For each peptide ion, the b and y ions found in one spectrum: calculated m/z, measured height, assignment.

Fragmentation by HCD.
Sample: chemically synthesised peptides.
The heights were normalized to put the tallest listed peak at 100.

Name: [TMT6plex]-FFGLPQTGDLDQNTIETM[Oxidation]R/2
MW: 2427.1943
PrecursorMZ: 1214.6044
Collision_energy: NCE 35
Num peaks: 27
175.119 10 y1
377.239 40 b1
423.202 4 y3
524.307 28 b2
552.245 2 y4
581.328 90 b3
694.413 100 b4
766.376 2 y6
791.465 2 b5
867.902 2 y15++
919.524 11 b6
1008.478 9 y8
1020.572 6 b7
1077.593 3 b8
1123.505 1 y9
1192.620 20 b9
1236.589 5 y10
1305.704 4 b10
1408.637 2 y12
1420.731 17 b11
1509.685 2 y13
1548.790 2 b12
1662.833 2 b13
1734.796 11 y15
1763.880 3 b14
1876.964 3 b15
1904.902 1 y17

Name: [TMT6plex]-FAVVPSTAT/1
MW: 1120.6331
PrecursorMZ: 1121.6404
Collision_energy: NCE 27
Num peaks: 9
377.239 3 b1
448.276 8 b2
476.235 5 y5
547.344 35 b3
575.304 2 y6
646.413 100 b4
830.497 3 b6
931.545 4 b7
1002.582 6 b8

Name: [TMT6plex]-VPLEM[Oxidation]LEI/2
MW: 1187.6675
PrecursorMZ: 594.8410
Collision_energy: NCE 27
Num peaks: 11
132.102 4 y1
261.145 6 y2
329.239 21 b1
374.229 4 y3
521.264 1 y4
539.375 34 b3
668.418 37 b4
815.453 100 b5
860.443 3 y7
928.538 34 b6
1057.580 11 b7

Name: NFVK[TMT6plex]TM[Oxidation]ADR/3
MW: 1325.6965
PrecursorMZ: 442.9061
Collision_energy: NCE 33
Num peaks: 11
175.119 42 y1
262.119 31 b2
290.146 4 y2
305.137 6 y5++
359.726 3 b4++
361.187 46 b3
483.768 100 b6++
508.218 12 y4
533.300 96 y7++
606.834 9 y8++
609.266 25 y5

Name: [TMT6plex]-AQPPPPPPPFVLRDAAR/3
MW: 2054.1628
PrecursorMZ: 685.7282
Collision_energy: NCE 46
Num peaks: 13
175.119 8 y1
301.207 23 b1
317.193 10 y3
429.266 100 b2
432.220 2 y4
522.801 2 y9++
526.319 4 b3
571.327 8 y10++
619.854 7 y11++
668.380 5 y12++
1044.595 1 y9
1141.648 2 y10
1238.700 1 y11